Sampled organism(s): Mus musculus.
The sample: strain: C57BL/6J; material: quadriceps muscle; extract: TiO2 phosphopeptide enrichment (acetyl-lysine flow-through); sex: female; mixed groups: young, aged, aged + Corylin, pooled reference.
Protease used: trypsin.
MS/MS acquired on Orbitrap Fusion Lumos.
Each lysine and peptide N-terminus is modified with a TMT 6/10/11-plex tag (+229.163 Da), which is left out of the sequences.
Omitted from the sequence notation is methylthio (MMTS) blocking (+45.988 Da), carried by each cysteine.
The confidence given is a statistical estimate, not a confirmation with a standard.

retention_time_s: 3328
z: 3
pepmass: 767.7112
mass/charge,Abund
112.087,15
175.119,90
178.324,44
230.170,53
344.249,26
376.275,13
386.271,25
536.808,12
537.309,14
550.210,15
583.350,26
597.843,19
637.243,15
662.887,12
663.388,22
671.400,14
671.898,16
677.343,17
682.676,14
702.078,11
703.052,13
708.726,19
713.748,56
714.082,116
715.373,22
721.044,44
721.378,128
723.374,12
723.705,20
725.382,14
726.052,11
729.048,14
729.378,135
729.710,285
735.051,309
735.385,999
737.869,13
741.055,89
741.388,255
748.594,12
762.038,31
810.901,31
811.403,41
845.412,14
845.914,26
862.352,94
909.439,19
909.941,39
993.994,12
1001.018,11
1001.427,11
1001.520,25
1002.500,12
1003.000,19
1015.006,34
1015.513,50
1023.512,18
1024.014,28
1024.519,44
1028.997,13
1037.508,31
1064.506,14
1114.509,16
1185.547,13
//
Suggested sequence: RQS[Phospho]FASLALRPQSPCER
Confidence: 90%
Competing matches: RQSFAS[Phospho]LALRPQSPCER 10%
PTMs: phosphorylation on S3 | Calculated mass: 2300.1122 Da | Mass error: -0.2 ppm | Bond coverage: 6 of 16 | From protein: Ankyrin 3, epithelial (Ank3, S4R2S8) | Location: 1409-1425 | Species: Mus musculus
What each peak is for the first candidate: 175.119: y1 +R, 550.210: y4 +PCE, 637.243: y5 +S, 862.352: y7 +PQ, 810.901: y14(2+), 386.271: b1 +R, 1001.427: y8-NH3, 1114.509: y9-NH3, 1185.547: y10-NH3, 845.412: y15-H3PO4(2+), 909.439: y16-H3PO4(2+), 583.350: b3-H3PO4, 536.808: b8-H3PO4(2+), 671.400: b10-H3PO4(2+), 735.051: precursor-H3PO4(3+), 762.038: precursor-NH3(3+), 112.087: Imm-R-NH3, 230.170: whole tag, 537.309: b8-H3PO4(2+) iso1, 671.898: b10-H3PO4(2+) iso1, 811.403: y14(2+) iso1, 845.914: y15-H3PO4(2+) iso1, 909.941: y16-H3PO4(2+) iso1